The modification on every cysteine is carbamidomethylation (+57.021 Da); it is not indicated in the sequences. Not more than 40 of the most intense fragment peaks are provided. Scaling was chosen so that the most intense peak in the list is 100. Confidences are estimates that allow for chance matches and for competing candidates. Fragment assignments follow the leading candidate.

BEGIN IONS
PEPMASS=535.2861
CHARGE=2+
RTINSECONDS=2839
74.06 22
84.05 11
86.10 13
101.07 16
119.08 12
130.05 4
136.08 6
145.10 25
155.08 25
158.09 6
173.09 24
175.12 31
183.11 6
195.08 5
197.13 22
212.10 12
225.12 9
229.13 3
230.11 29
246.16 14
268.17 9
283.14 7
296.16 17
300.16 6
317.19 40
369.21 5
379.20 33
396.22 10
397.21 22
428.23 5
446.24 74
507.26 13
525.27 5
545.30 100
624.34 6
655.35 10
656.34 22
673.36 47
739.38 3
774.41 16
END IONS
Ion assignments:
ion	m/z
y(1)	175.12
y(2)	246.16
y(3)	317.19
y(4)	446.24
y(5)	545.30
y(6)	673.36
y(7)	774.41
b(2)	225.12
b(3)	296.16
b(4)	397.21
b(5)	525.27
b(6)	624.34
y(1)-NH3	158.09
y(2)-NH3	229.13
y(3)-NH3	300.16
y(4)-H2O	428.23
y(6)-H2O	655.35
y(6)-NH3	656.34
b(4)-H2O	379.20
b(5)-H2O	507.26
a(1)	84.05
a(2)	197.13
a(3)	268.17
a(4)	369.21
int. AT-CO	145.10
int. AT-H2O	155.08
int. AT	173.09
int. TQ-H2O	212.10
int. TQ	230.11
Imm-T	74.06
Imm-L/I	86.10
Imm-Q	101.07
Call: [Gln->pyro-Glu]-QLATQVEAAR 99%
Modified residues: cyclisation to pyroglutamate on the N-terminus
Chemical formula: C45H76N14O16
Calculated mass: 1068.5564 Da
Backbone bonds with an ion: 8 of 9
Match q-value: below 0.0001
Measured neutral mass: 1068.558 Da

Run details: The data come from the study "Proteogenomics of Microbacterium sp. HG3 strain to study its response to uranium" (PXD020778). The sample was taken from Microbacterium sp. Experimental condition: strain: HG3. The peptides result from digestion with trypsin. Acquisition instrument: Q Exactive HF.